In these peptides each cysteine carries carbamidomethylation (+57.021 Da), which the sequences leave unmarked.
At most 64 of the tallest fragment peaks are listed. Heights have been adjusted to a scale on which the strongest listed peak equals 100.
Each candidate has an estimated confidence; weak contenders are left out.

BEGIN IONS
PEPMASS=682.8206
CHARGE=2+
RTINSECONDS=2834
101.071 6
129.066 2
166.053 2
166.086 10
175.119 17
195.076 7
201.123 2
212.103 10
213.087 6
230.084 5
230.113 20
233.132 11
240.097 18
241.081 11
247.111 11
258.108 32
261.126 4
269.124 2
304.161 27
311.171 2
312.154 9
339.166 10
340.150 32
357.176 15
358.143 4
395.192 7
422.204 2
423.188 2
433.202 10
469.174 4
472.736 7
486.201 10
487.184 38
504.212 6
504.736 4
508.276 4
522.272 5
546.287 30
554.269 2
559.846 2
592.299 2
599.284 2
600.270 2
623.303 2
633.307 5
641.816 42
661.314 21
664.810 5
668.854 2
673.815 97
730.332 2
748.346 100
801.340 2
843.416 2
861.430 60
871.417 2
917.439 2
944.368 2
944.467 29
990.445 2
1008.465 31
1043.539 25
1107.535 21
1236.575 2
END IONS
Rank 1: QEVM[Oxidation]ISDLEER - 0.99
Calculated monoisotopic mass: 1363.6289 Da
Precursor error: -1.7 ppm
Bond coverage: 10 of 10
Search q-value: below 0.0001
Taxon: Mus musculus
Precursor neutral mass: 1363.627 Da
Residues whose order the peaks leave open: none
Peak assignments:
101.071 a1+
175.119 y1+
201.123 int(IS)
230.113 a2+
233.132 int(M[Oxidation]I-CO)
240.097 b2-H2O+
241.081 b2-NH3+
247.111 int(VM[Oxidation])
258.108 b2+
261.126 int(M[Oxidation]I)
304.161 y2+
339.166 b3-H2O+
340.150 b3-NH3+
357.176 b3+
433.202 y3+
472.736 y8-CH4SO++
486.201 b4-H2O+
487.184 b4-NH3+
504.212 b4+
504.736 y8++
522.272 y9-CH4SO++
546.287 y4+
554.269 y9++
599.284 b5-H2O+
600.270 b5-NH3+
661.314 y5+
673.815 prec-H2O++
730.332 y6-H2O+
748.346 y6+
801.340 b7-H2O+
843.416 y7-H2O+
861.430 y7+
944.467 y8-CH4SO+
990.445 y8-H2O+
1008.465 y8+
1043.539 y9-CH4SO+
1107.535 y9+
1236.575 y10+

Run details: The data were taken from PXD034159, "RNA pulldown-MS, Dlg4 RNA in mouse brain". Species sampled: Mus musculus. Conditions of this sample: material: brain lysate; extract: RNA pulldown eluate (biotin elution). Proteins were subjected to digestion with trypsin. What were the spectra measured on? Q Exactive HF.